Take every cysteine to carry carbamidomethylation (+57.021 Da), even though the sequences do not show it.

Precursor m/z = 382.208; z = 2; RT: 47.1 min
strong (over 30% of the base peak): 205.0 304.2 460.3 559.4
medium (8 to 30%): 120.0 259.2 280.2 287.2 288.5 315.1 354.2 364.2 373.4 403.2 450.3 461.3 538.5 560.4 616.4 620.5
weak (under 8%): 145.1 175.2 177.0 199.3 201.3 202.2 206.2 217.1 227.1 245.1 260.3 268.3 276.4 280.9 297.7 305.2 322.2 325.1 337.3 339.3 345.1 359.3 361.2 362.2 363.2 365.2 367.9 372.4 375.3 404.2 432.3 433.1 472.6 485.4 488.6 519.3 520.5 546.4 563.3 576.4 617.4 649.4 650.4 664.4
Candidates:
#1 FGVGVER: 99%
Modified residues: none
Formula: C34H54N10O10
Monoisotopic mass: 762.4024 Da
Explained intensity: 56%
Bonds covered: 5 of 6
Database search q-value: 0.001
Protein match: Large ribosomal subunit protein bL19 (rplS, Q1D6I1)
Location: 67-73
Organism: Myxococcus xanthus
Termini: one end was not made by the enzyme
Stretches of unproven order: V5-E6
Annotation: 175.2 (y1); 177.0 (a2); 205.0 (b2); 280.2 (y5^2+); 287.2 (y2-17 or b3-17); 304.2 (y2 or b3); 361.2 (b4); 373.4 (prec-18^2+); 403.2 (y3); 404.2 (y3 M+1); 460.3 (y4); 461.3 (y4 M+1); 559.4 (y5); 560.4 (y5 M+1); 616.4 (y6); 617.4 (y6 M+1)

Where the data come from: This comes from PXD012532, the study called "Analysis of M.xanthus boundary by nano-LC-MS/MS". The sample under study is from Myxococcus xanthus DK 1622. Proteomics of Myxococcus xanthus colony boundaries formed between wild-type DK1622 and the incompatible immunity mutant ΔMXAN_0049 on agar plates. Cells from the boundary zone are compared with cells from non-boundary interaction zones (DK1622 against DK1622 and ΔMXAN_0049 against ΔMXAN_0049), with three biological replicates each. Sample conditions: strain: DK1622; material: colony cells from interaction zone; medium: CTT agar (1.5%); pairing: wild type with wild type (non-boundary); genotype: wild type. The peptides result from digestion with trypsin. Mass spectrometer LTQ Orbitrap Velos, fragmentation CID. MS2 resolution: low (0.5 m/z tolerance).